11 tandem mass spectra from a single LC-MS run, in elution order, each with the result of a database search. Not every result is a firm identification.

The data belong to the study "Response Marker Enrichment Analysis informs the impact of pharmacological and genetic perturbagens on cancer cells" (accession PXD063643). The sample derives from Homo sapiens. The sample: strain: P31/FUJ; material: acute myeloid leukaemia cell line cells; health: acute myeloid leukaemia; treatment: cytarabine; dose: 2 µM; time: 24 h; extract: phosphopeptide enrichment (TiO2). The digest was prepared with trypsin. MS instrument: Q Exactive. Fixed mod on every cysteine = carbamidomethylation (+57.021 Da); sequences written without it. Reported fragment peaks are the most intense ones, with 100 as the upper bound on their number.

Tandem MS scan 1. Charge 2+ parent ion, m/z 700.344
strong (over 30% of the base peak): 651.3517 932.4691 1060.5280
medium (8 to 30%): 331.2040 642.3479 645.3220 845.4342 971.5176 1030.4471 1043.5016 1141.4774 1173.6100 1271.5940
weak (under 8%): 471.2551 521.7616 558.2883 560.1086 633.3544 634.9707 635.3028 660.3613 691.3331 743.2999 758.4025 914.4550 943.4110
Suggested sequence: KIQSSLSSAS[+79.9663]PSK
Probability: 90%
Other possibilities: KIQSSLSS[+79.9663]ASPSK (5%)
These differ only in where the modification sits.
Matched peaks (best match): parent-H3PO4²⁺ (651.35), y11-H3PO4 (1060.53), y10-H3PO4 (932.47), y12-H3PO4 (1173.61), y11-NH3 (1141.48), y10 (1030.45), y7-H3PO4 (645.32), y9-H3PO4 (845.43), b10-H3PO4 (971.52), y12 (1271.59), y8-H3PO4 (758.40), y7 (743.30), y6-H3PO4 (558.29), y5-H3PO4 (471.26), y9 (943.41)

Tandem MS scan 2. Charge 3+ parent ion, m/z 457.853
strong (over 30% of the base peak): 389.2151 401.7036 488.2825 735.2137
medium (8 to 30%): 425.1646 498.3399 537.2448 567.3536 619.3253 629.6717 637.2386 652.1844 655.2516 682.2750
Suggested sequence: SHS[+79.9663]METMVGGQK
Probability: 45%
Other possibilities: S[+79.9663]HSMETMVGGQK (45%)
These differ only in where the modification sits.
Matched peaks (best match): y4 (389.22), y5 (488.28), b6-H2O (735.21), b4-H3PO4 (425.16), b5 (652.18), b6-H3PO4 (655.25), y6 (619.33)

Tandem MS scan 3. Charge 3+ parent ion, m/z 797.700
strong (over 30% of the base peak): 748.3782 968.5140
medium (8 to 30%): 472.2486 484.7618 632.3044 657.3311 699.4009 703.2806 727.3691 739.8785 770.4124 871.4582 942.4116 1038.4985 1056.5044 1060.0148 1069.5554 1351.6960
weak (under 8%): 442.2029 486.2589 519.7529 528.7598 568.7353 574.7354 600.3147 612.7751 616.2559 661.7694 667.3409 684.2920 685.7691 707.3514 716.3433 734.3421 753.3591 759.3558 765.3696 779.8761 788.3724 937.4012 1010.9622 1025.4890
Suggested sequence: SSPVNNHHS[+79.9663]PGQTPTLGQPEAR
Probability: 80%
Other possibilities: SS[+79.9663]PVNNHHSPGQTPTLGQPEAR (5%); none of these (15%)
These differ only in where the modification sits.
Matched peaks (best match): y9 (968.51), y10 (1069.56), y6 (657.33), y7 (770.41), y8 (871.46), b21-H3PO4²⁺ (1060.01), b9-H3PO4 (942.41), b13-H2O²⁺ (703.28), y9²⁺ (484.76), y4 (472.25), y13 (1351.70), b12-H3PO4²⁺ (612.78), y13-H2O²⁺ (667.34), b12²⁺ (661.77), y5 (600.31), y18²⁺ (1010.96)

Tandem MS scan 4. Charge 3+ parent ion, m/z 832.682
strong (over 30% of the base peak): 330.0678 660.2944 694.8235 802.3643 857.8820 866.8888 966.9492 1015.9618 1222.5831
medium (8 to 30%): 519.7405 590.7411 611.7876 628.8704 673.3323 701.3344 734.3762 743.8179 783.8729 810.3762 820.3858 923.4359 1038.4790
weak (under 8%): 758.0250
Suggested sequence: AQS[+79.9663]VSLEGSAPS[+79.9663]PSPMHSHHHR
Probability: 85%
Other possibilities: none of these (15%)
Matched peaks: y12-H3PO4²⁺ (694.82), y15-H3PO4²⁺ (802.36), y18-H3PO4²⁺ (966.95), y16-H3PO4²⁺ (866.89), y10 (1222.58), y10²⁺ (611.79), y8 (1038.48), y6 (810.38), y17-H3PO4²⁺ (923.44), y12²⁺ (743.82), y8²⁺ (519.74), y5 (673.33)

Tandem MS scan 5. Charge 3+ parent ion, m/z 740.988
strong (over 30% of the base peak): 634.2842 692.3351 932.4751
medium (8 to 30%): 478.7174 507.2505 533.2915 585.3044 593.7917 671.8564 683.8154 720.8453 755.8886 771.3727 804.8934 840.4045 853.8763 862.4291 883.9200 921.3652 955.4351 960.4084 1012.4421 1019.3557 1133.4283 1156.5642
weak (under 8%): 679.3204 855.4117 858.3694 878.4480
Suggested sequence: DGPSSAPAT[+79.9663]PTKAPYS[+79.9663]PTTSK
Probability: 85%
Other possibilities: none of these (15%)
Matched peaks: y15-H3PO4²⁺ (804.89), y8-H3PO4 (862.43), y5 (533.29), y13-H3PO4²⁺ (720.85), y8 (960.41), y15²⁺ (853.88), y16-H3PO4²⁺ (840.40), y17-H3PO4²⁺ (883.92), y12²⁺ (679.32)

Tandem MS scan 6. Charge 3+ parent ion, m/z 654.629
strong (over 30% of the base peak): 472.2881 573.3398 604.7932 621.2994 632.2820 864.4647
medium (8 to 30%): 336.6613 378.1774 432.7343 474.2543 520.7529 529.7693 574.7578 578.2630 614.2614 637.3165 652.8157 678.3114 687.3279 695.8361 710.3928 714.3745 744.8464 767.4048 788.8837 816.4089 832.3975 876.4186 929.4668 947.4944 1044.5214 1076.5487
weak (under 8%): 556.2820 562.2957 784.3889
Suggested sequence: LSSWDQAET[+79.9663]PGHTPSLR
Probability: 99%
Matched peaks: y8 (864.46), y4 (472.29), y5 (573.34), y13-H3PO4²⁺ (695.84), y8²⁺ (432.73), y9-H3PO4 (947.49), y9-H3PO4²⁺ (474.25), y15-H3PO4²⁺ (832.40), y10-H3PO4 (1076.55), y12-H2O²⁺ (678.31), y7 (767.40), y6 (710.39), y14-H3PO4²⁺ (788.88)

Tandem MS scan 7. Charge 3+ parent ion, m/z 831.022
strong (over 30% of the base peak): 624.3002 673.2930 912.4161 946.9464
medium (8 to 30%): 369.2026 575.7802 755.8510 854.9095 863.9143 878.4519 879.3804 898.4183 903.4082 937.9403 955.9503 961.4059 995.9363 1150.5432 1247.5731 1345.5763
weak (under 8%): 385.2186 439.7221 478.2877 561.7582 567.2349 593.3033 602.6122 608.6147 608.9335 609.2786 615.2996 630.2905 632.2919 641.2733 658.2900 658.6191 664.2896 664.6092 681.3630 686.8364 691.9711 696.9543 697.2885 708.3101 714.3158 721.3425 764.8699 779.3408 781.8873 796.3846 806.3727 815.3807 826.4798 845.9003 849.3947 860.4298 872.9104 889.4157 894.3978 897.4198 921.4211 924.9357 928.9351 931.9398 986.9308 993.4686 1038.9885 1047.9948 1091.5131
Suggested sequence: LSTT[+79.9663]PSPTSS[+79.9663]LHEDGVEDFRR
Probability: 35%
Other possibilities: LSTTPS[+79.9663]PTSS[+79.9663]LHEDGVEDFRR (25%); LS[+79.9663]TTPSPTSS[+79.9663]LHEDGVEDFRR (20%); LST[+79.9663]TPSPTSS[+79.9663]LHEDGVEDFRR (10%)
These differ only in where the modification sits.
Matched peaks (best match): y15-H3PO4²⁺ (863.91), y17-H2O²⁺ (995.94), y17-H3PO4²⁺ (955.95), y7 (878.45), y7²⁺ (439.72), y7-H2O (860.43), y13-H3PO4²⁺ (764.87), y12-H3PO4²⁺ (721.34), y10²⁺ (630.29), y11²⁺ (686.84), y3 (478.29), y14-H3PO4²⁺ (815.38), y8 (993.47), y9²⁺ (561.76)

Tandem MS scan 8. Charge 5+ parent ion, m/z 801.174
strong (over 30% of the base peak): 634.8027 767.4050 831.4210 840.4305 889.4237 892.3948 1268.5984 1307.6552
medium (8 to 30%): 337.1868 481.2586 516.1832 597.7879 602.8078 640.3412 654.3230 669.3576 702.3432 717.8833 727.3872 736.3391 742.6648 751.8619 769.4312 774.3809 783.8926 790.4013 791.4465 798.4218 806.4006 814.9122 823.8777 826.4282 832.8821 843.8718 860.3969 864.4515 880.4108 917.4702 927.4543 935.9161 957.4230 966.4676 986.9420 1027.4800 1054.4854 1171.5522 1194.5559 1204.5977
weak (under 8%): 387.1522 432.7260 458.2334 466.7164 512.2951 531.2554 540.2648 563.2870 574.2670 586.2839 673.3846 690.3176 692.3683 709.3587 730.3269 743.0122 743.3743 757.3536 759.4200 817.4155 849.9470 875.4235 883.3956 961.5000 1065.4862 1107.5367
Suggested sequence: NS[+79.9663]PVTKT[+79.9663]PPRDLPTIPGVTSPSSDEPPM[+15.9949]EASQSHLR
Probability: 65%
Other possibilities: NS[+79.9663]PVT[+79.9663]KTPPRDLPTIPGVTSPSSDEPPM[+15.9949]EASQSHLR (10%); NSPVT[+79.9663]KT[+79.9663]PPRDLPTIPGVTSPSSDEPPM[+15.9949]EASQSHLR (5%); none of these (20%)
These differ only in where the modification sits.
Matched peaks (best match): y16²⁺ (892.39), y11²⁺ (634.80), b15-H3PO4²⁺ (840.43), y11 (1268.60), b15²⁺ (889.42), b15-H2O²⁺ (880.41), y11-CH4SO²⁺ (602.81), y17²⁺ (935.92), b17²⁺ (966.47), y6 (727.39), y16-CH4SO²⁺ (860.40), b14-H3PO4²⁺ (783.89), b17-H3PO4²⁺ (917.47), y8 (927.45), y15²⁺ (843.87), b14-H2O²⁺ (823.88), b14²⁺ (832.88), y7 (798.42), y5 (640.34), y19-NH3²⁺ (1027.48), y10 (1171.55), y16-H2O²⁺ (883.40), int(PSSD) (387.15), y12-H2O²⁺ (690.32), y4 (512.30), y10²⁺ (586.28)

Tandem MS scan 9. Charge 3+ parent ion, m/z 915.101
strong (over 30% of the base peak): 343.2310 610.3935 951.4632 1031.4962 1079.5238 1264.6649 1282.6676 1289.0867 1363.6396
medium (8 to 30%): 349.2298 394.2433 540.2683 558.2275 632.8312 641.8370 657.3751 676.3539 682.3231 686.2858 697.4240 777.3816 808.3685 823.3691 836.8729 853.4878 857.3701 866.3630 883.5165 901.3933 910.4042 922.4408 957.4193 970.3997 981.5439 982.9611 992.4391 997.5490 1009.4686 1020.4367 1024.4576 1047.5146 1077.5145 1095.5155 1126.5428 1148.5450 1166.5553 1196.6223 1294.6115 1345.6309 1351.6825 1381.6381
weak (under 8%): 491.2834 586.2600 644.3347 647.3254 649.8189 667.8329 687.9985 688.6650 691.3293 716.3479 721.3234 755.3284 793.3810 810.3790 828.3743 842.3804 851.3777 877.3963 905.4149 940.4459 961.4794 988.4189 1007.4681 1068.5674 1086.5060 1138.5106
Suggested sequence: KPPAPPS[+79.9663]PVQSQS[+79.9663]PSTNWSPAVPVK
Probability: 70%
Other possibilities: KPPAPPS[+79.9663]PVQSQSPS[+79.9663]TNWSPAVPVK (15%); KPPAPPS[+79.9663]PVQSQSPST[+79.9663]NWSPAVPVK (10%)
These differ only in where the modification sits.
Matched peaks (best match): y3 (343.23), y12-H2O (1264.66), b13-H3PO4 (1363.64), y12 (1282.67), y6 (610.39), b10 (1079.52), b9 (951.46), b7-H3PO4 (657.38), b4 (394.24), y13-H3PO4 (1351.68), b10-H3PO4 (981.54), y7 (697.42), int(PPS[+79.9663]PVQ) (686.29), y21-H3PO4²⁺ (1126.54), b9-H3PO4 (853.49), b13-H3PO4²⁺ (682.32), b11 (1166.56), b15²⁺ (823.37), y8 (883.52), y9 (997.55), y12²⁺ (641.84), b11-H2O (1148.55), y12-H2O²⁺ (632.83), y13-H3PO4²⁺ (676.35), b12-H3PO4 (1196.62), b12 (1294.61), b10²⁺ (540.27), int(PPS[+79.9663]PV) (558.23), b10-H3PO4²⁺ (491.28), b11-H3PO4 (1068.57), int(PSTNW) (586.26), y13-H2O²⁺ (716.35)

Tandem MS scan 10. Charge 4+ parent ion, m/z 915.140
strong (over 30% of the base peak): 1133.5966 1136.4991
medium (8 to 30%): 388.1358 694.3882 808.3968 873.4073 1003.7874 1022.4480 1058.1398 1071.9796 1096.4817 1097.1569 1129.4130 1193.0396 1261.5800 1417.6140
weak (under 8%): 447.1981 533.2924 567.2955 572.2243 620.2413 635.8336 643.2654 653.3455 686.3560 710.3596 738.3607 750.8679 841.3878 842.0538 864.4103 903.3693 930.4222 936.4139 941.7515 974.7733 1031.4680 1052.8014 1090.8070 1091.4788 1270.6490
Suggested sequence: [+42.0106]-MVDYSVWDHIEVS[+79.9663]DDEDETHPNIDTASLFR
Probability: 90%
Matched peaks: y10 (1133.60), y20-H3PO4²⁺ (1136.50), y18-H3PO4²⁺ (1022.45), y19-H3PO4²⁺ (1071.98), y21-H3PO4²⁺ (1193.04), y22-H3PO4²⁺ (1261.58), y14²⁺ (808.40), y6 (694.39), b11 (1417.61), y16²⁺ (930.42), y11 (1270.65), y12²⁺ (686.36), y11²⁺ (635.83), y13²⁺ (750.87), b5-H2O (620.24), y27³⁺ (1090.81), y10²⁺ (567.30), y15-NH3²⁺ (864.41)

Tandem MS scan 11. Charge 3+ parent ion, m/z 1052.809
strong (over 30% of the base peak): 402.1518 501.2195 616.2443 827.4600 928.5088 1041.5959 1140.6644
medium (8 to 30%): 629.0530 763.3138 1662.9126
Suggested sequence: [+42.0106]-TEEVDFLGQDSDGGS[+79.9663]EEVVLTPAELIER
Probability: 45%
Other possibilities: [+42.0106]-TEEVDFLGQDS[+79.9663]DGGSEEVVLTPAELIER (40%)
These differ only in where the modification sits.
Matched peaks (best match): y7 (827.46), y9 (1041.60), y10 (1140.66), y8 (928.51), b4 (501.22), b3 (402.15), b5 (616.24), b6 (763.31)